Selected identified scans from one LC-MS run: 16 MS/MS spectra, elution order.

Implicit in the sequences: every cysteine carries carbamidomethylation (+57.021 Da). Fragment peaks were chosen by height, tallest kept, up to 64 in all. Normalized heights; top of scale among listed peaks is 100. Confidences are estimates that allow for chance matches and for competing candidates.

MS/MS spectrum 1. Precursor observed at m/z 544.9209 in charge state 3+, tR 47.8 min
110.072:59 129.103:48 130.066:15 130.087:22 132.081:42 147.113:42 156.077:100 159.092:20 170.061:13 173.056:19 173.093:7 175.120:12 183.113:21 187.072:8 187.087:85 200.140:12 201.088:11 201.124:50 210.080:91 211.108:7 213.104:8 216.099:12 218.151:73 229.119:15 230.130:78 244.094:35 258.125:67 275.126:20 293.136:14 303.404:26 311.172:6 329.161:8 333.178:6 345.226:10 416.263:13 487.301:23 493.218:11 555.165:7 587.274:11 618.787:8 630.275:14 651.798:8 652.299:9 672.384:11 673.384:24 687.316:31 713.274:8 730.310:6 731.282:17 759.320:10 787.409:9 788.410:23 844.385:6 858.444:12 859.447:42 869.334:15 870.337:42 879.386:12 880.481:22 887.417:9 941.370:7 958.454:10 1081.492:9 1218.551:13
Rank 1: AWAESQAKEHAEHH picked at isotope +2
Confidence in the match: 99%
Runners-up: none found
Peak identities: 110.07: H immonium, 156.08: y1, 159.09: W immonium, 230.13: a2, 258.13: b2, 275.13: y2-H2O, 293.14: y2, 329.16: b3, 493.22: y4, 587.27: y10(2+), 630.28: y5, 651.80: y11(2+), 652.30: y11(2+) M+1, 687.32: y12(2+), 759.32: y6, 887.42: y7, 958.45: y8

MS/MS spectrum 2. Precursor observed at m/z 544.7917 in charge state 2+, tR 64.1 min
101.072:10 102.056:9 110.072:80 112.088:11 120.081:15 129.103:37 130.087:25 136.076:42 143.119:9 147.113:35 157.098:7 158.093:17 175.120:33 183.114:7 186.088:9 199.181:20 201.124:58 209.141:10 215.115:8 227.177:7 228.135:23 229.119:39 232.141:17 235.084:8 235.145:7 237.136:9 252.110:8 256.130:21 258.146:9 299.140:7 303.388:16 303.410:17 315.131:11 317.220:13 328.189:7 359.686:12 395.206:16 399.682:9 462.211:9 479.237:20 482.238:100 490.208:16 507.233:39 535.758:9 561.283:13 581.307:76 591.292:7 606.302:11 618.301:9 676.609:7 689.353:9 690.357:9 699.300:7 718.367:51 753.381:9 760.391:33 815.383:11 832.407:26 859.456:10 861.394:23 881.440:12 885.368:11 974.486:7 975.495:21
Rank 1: DLVAQDEAVK picked at isotope +1
Confidence in the match: 99%
Runners-up: none found
Peak identities: 101.07: Q immonium, 102.06: E immonium, 129.10: y1-H2O, 130.09: y1-NH3, 147.11: y1, 201.12: a2, 229.12: b2, 317.22: y3, 328.19: b3, 689.35: y6, 690.36: y6 M+1, 760.39: y7, 859.46: y8

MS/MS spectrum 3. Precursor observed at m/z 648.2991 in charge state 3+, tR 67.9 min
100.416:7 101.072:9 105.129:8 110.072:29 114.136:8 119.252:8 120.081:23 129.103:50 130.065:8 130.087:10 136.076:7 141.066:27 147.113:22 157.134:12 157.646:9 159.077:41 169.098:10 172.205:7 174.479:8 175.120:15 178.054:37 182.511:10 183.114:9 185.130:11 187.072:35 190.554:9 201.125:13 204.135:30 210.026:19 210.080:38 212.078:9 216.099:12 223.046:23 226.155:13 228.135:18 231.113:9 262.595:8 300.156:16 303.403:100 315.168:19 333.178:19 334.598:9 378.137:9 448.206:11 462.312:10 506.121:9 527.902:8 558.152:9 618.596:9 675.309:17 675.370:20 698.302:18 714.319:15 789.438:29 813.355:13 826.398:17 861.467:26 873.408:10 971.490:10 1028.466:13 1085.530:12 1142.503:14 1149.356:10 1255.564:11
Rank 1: GEINTGDLNSDKSYDEGK picked at isotope +1
Confidence in the match: 98%
Runners-up: none found
Peak identities: 129.10: y1-H2O, 130.09: y1-NH3, 136.08: Y immonium, 147.11: y1, 159.08: a2, 187.07: b2, 204.14: y2, 300.16: b3, 315.17: y3-H2O, 333.18: y3, 448.21: y4, 698.30: y6, 714.32: y13(2+), 813.36: y15-NH3(2+), 826.40: y7, 1028.47: y9, 1142.50: y10

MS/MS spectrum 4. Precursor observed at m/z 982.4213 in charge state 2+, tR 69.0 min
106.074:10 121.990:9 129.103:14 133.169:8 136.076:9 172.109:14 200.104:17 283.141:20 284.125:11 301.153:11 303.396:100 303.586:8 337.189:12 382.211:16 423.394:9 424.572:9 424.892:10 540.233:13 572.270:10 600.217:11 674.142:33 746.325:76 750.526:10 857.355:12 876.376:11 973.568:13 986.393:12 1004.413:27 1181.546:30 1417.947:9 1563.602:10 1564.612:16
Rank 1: QATVGDCNIEEPEDEEK picked at isotope +1
Confidence in the match: 85%
Runners-up: none found
Peak identities: 129.10: y1-H2O, 172.11: a2, 200.10: b2, 283.14: b3-H2O, 284.13: b3-NH3, 301.15: b3, 382.21: b4-H2O, 572.27: b6, 600.22: int. PEDEE, 746.33: y6, 857.36: y7-H2O, 986.39: y8-H2O, 1004.41: y8

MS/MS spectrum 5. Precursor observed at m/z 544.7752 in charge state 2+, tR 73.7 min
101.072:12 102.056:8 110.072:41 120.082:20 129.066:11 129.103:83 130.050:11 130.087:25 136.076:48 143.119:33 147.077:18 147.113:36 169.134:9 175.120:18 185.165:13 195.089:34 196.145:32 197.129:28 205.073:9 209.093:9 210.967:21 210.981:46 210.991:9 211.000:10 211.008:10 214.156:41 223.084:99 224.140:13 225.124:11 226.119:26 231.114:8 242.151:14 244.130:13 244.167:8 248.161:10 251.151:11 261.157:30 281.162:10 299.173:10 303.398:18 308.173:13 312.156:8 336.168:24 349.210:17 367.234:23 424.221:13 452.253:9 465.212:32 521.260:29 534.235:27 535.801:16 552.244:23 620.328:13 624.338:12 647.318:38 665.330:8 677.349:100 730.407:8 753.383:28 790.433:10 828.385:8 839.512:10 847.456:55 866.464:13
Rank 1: (fo)-GHIESLYNK
Confidence in the match: 90%
Runners-up: none found
Peak identities: 102.06: E immonium, 110.07: H immonium, 129.10: y1-H2O, 130.09: y1-NH3, 136.08: Y immonium, 147.11: y1, 195.09: a2, 205.07: b2-H2O, 223.08: b2, 244.13: y2-NH3, 261.16: y2, 308.17: a3, 336.17: b3, 424.22: y3, 465.21: b4, 534.24: b5-H2O, 552.24: b5, 624.34: y5, 647.32: b6-H2O, 665.33: b6, 753.38: y6, 828.39: b7, 866.46: y7

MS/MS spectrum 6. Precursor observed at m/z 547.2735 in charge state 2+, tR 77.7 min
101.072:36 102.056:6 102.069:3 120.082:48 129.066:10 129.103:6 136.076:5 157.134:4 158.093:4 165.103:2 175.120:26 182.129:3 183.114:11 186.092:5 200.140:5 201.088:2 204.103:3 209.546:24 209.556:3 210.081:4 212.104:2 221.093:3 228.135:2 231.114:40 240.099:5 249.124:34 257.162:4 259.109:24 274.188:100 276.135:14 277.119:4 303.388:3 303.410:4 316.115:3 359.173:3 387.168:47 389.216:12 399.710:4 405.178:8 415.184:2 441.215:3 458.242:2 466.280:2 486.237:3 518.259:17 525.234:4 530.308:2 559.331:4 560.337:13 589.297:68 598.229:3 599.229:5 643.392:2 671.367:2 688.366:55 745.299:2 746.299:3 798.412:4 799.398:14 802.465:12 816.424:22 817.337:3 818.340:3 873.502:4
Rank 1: EFQVAEDVR picked at isotope +1
Confidence in the match: 99%
Runners-up: none found
Peak identities: 101.07: Q immonium, 102.06: a1, 120.08: F immonium, 158.09: y1-NH3, 175.12: y1, 200.14: int. QV-CO, 201.09: int. AE, 228.14: int. QV, 249.12: a2, 257.16: y2-NH3, 259.11: b2-H2O, 274.19: y2, 276.14: int. FQ, 277.12: b2, 316.12: int. AED, 387.17: b3-H2O, 389.22: y3, 399.71: y7-H2O(2+), 405.18: b3, 415.18: int. VAED, 486.24: b4-H2O, 518.26: y4, 589.30: y5, 688.37: y6, 798.41: y7-H2O, 799.40: y7-NH3, 816.42: y7

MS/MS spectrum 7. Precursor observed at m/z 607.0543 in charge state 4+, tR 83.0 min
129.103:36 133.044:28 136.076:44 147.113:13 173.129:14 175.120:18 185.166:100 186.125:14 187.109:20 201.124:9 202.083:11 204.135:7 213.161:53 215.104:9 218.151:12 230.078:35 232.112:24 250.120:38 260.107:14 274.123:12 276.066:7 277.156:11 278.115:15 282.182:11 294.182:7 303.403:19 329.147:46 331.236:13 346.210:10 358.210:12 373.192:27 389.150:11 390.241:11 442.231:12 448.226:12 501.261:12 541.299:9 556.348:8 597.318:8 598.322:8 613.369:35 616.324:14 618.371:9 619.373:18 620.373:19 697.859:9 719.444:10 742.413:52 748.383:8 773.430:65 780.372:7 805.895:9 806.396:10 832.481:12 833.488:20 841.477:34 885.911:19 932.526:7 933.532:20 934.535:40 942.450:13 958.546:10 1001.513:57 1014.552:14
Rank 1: NDVIVLCDTYSADGKPTASNKR picked at isotope +1
Confidence in the match: 99%
Runners-up: none found
Peak identities: 133.04: C(cam) immonium, 136.08: Y immonium, 175.12: y1, 202.08: a2, 230.08: b2, 329.15: b3, 373.19: int. VLC, 389.15: int. LCD, 442.23: b4, 541.30: b5, 616.32: y12(2+), 697.86: y13(2+), 748.38: y14(2+), 773.43: y7, 805.90: y15(2+), 806.40: y15(2+) M+1, 885.91: y16(2+), 942.45: y17(2+), 958.55: y9

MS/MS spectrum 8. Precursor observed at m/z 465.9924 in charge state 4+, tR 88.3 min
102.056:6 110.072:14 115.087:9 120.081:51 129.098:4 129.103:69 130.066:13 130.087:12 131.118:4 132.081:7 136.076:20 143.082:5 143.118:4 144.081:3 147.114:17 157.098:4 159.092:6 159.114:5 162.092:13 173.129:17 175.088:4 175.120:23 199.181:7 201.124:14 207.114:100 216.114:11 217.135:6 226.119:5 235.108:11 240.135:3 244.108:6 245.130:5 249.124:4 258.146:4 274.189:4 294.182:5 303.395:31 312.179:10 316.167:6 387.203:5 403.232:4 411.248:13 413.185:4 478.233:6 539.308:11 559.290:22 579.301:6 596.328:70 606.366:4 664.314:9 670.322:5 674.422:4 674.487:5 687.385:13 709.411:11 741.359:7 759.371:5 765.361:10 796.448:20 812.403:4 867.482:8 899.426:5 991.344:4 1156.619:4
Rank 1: SFEDKPFAAASIGQVHR picked at isotope +1
Confidence in the match: 99%
Runners-up: none found
Peak identities: 102.06: E immonium, 110.07: H immonium, 115.09: int. AA-CO, 120.08: F immonium, 143.08: int. AA, 173.13: int. SI-CO, 175.12: y1, 201.12: int. SI, 207.11: a2, 217.14: int. PF-CO, 235.11: b2, 240.14: int. SIG-H2O, 245.13: int. PF, 258.15: int. SIG, 312.18: y2, 316.17: int. PFA, 387.20: int. PFAA, 411.25: y3, 539.31: y4, 579.30: y5-NH3, 596.33: y5, 709.41: y6, 796.45: y7, 867.48: y8, 1156.62: y11

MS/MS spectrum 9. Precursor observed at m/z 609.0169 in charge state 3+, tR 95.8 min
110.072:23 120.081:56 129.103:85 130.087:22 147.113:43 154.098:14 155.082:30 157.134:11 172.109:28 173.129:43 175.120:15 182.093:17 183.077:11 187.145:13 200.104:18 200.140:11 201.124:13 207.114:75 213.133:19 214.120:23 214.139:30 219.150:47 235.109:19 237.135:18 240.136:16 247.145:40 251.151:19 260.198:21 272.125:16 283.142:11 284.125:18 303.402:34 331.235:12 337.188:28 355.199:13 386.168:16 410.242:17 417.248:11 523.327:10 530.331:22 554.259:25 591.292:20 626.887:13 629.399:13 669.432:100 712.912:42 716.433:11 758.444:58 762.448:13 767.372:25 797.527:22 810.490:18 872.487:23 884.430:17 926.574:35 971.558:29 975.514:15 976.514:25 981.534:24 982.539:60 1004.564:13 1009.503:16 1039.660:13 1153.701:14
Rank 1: QATVGDVNIEKPGALALK picked at isotope +1
Confidence in the match: 99%
Runners-up: none found
Peak identities: 129.10: y1-H2O, 130.09: y1-NH3, 147.11: y1, 172.11: a2, 182.09: b2-H2O, 183.08: b2-NH3, 200.10: b2, 260.20: y2, 272.13: int. VGD, 283.14: b3-H2O, 284.13: b3-NH3, 331.24: y3, 337.19: int. EKP-H2O, 355.20: int. EKP, 386.17: int. GDVN, 410.24: int. PGALA, 523.33: int. PGALAL, 554.26: b6-H2O, 626.89: y12(2+), 669.43: y7, 712.91: y14(2+), 762.45: y15(2+), 767.37: b8-H2O, 797.53: y8, 926.57: y9, 1009.50: b10-H2O, 1039.66: y10, 1153.70: y11

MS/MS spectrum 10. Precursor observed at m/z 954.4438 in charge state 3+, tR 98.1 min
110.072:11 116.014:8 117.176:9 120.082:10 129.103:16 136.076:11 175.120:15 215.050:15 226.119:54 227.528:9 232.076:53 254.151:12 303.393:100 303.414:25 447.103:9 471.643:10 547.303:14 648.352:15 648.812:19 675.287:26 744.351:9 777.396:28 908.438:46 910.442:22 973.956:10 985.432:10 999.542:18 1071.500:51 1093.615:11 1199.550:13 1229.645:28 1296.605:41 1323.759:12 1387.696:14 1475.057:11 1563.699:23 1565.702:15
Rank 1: ACIEAGTHHVDVSGEPQYMETMQLR picked at isotope +2
Confidence in the match: 90%
Runners-up: none found
Peak identities: 110.07: H immonium, 136.08: Y immonium, 175.12: y1, 226.12: int. PQ, 232.08: b2, 547.30: y4, 648.35: y5, 648.81: y10(2+), 777.40: y6, 908.44: y7, 1071.50: y8, 1199.55: y9, 1296.61: y10, 1563.70: b15

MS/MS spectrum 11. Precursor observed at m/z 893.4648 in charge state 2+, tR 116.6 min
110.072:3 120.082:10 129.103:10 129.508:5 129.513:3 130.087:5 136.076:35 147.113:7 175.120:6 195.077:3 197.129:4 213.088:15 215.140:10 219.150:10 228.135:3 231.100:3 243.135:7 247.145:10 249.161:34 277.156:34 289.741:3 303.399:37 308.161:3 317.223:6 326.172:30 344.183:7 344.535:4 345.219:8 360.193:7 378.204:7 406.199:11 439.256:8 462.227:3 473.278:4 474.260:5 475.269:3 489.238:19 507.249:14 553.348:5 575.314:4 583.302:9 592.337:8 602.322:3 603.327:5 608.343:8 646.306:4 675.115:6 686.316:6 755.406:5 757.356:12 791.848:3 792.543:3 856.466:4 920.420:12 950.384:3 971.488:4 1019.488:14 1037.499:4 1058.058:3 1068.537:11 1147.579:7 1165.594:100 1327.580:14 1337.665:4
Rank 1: YLETLPPDTFGAAYVK picked at isotope +1
Confidence in the match: 99%
Runners-up: none found
Peak identities: 120.08: F immonium, 129.10: y1-H2O, 130.09: y1-NH3, 136.08: Y immonium, 147.11: y1, 197.13: int. TL-H2O, 213.09: int. PD, 215.14: int. TL, 231.10: int. ET, 243.14: int. LE, 249.16: a2, 277.16: b2, 326.17: int. LET-H2O, 344.18: int. LET, 378.20: a3, 406.20: b3, 489.24: b4-H2O, 507.25: b4, 583.30: y11(2+), 602.32: b5-H2O, 603.33: b5-H2O M+1, 608.34: y6, 755.41: y7, 856.47: y8, 971.49: y9, 1068.54: y10, 1147.58: y11-H2O, 1165.59: y11

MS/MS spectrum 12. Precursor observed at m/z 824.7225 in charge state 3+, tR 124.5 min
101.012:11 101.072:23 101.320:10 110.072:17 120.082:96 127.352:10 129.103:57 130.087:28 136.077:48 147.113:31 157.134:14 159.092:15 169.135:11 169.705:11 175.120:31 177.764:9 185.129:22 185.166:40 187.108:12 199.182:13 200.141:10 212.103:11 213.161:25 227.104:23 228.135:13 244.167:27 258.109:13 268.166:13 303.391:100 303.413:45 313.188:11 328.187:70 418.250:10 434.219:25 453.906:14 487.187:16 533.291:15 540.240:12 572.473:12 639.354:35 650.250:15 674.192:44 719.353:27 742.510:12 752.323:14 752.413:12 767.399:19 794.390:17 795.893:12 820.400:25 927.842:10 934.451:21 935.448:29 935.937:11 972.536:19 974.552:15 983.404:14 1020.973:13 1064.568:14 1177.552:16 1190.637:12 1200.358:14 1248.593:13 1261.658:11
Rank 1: LVDVPEMEYFANQNTGEVCVR picked at isotope +2
Confidence in the match: 85%
Runners-up: none found
Peak identities: 101.07: Q immonium, 120.08: F immonium, 136.08: Y immonium, 175.12: y1, 185.17: a2, 213.16: b2, 328.19: b3, 434.22: y3, 487.19: int. PEME, 533.29: y4, 650.25: int. PEMEY, 719.35: y6, 820.40: y7, 934.45: y8, 935.45: y8 M+1

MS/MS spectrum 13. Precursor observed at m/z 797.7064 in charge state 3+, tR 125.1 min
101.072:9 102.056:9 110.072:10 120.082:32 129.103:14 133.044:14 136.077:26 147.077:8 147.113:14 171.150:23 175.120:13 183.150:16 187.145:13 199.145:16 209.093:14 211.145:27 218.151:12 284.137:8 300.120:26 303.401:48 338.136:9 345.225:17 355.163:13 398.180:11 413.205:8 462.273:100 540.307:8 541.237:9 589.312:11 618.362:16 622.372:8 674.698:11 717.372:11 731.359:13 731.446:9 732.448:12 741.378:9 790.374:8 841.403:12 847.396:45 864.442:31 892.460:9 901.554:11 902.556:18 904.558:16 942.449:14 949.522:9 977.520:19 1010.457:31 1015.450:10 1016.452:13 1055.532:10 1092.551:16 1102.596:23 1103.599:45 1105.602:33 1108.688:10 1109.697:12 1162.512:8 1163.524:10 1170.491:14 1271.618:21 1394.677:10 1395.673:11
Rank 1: GFRIDQFIDQCYGNTDDLGR picked at isotope +1
Confidence in the match: 99%
Runners-up: none found
Peak identities: 101.07: Q immonium, 120.08: F immonium, 133.04: C(cam) immonium, 136.08: Y immonium, 175.12: y1, 345.23: y3, 589.31: b5, 717.37: b6, 790.37: y7, 847.40: y8, 864.44: b7, 977.52: b8, 1010.46: y9, 1015.45: y17(2+), 1092.55: b9, 1170.49: y10

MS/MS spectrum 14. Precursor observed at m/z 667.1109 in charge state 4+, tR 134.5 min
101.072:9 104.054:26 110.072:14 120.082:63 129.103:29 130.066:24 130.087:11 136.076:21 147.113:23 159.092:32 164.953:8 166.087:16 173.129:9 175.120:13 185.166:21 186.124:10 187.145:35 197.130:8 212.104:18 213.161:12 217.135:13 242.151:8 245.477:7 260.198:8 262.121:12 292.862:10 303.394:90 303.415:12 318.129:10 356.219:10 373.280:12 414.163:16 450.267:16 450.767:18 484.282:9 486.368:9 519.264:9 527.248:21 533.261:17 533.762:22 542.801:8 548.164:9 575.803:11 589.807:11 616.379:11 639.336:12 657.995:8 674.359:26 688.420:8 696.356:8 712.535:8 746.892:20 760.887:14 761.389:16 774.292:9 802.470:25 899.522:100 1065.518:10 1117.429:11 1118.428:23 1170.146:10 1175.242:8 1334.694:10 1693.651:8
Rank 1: VIAYHESGHALVGWMLPNSDILLK picked at isotope +2
Confidence in the match: 99%
Runners-up: none found
Peak identities: 104.05: M immonium, 110.07: H immonium, 129.10: y1-H2O, 130.09: y1-NH3, 136.08: Y immonium, 147.11: y1, 159.09: W immonium, 185.17: a2, 187.15: y3(2+), 212.10: int. PN, 213.16: b2, 260.20: y2, 318.13: int. WM, 373.28: y3, 414.16: int. PNSD, 450.27: y8(2+), 450.77: y8(2+) M+1, 486.37: y4, 527.25: int. PNSDI, 533.26: b10(2+), 533.76: b10(2+) M+1, 589.81: b11(2+), 639.34: b12(2+), 688.42: y6, 760.89: b14(2+), 761.39: b14(2+) M+1, 802.47: y7, 899.52: y8, 1065.52: b10, 1334.69: b13

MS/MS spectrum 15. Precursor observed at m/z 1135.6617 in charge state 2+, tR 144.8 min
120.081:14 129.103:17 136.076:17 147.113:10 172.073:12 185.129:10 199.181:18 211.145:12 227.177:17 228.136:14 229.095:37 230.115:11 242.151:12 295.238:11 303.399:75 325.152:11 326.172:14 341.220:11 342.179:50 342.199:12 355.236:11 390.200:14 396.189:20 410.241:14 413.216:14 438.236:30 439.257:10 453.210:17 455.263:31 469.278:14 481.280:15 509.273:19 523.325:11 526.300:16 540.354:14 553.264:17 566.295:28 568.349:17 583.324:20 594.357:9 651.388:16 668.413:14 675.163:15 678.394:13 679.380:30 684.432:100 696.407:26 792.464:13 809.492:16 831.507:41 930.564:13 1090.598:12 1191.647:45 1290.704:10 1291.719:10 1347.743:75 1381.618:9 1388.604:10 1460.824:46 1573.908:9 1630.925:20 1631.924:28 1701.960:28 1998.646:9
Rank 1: IINGGIAGIIGVTCVFPLDLVK picked at isotope +1
Confidence in the match: 99%
Runners-up: none found
Peak identities: 120.08: F immonium, 129.10: y1-H2O, 147.11: y1, 172.07: int. NG, 185.13: int. IA, 199.18: a2, 211.15: int. PL, 227.18: b2, 228.14: int. IN, 229.10: int. NGG, 242.15: int. GIA, 326.17: int. PLD, 341.22: b3, 342.18: int. INGG, 355.24: int. IAGI, 438.24: b5-NH3, 439.26: int. PLDL, 455.26: b5, 540.35: a6, 568.35: b6, 668.41: a8, 678.39: b8-H2O, 679.38: b8-NH3, 684.43: y6, 696.41: b8, 792.46: b9-NH3, 809.49: b9, 831.51: y7, 930.56: y8, 1090.60: y9, 1191.65: y10, 1290.70: y11, 1347.74: y12, 1460.82: y13, 1573.91: y14, 1630.93: y15, 1631.92: y15 M+1, 1701.96: y16

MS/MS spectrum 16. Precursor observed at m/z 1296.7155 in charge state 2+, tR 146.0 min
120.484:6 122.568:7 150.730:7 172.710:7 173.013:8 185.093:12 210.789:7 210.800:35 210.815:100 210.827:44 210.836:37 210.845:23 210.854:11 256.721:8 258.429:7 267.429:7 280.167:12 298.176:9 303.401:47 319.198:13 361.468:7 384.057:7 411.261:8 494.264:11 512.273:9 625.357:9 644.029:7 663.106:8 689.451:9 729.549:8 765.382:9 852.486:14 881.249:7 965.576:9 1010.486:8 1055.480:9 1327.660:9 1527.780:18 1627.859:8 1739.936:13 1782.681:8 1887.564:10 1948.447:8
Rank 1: VDPSIIGGLIVSIGDKYVDMSIATK picked at isotope +1
Confidence in the match: 90%
Runners-up: none found
Peak identities: 319.20: y3, 494.26: b5-H2O, 512.27: b5, 625.36: b6, 765.38: y7, 852.49: b9, 965.58: b10, 1010.49: y9-NH3, 1327.66: y12, 1527.78: y14, 1739.94: y16

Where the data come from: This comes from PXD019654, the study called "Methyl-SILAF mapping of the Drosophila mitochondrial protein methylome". The sample comes from Drosophila melanogaster. enzyme=trypsin. Peptide fragmentation: HCD.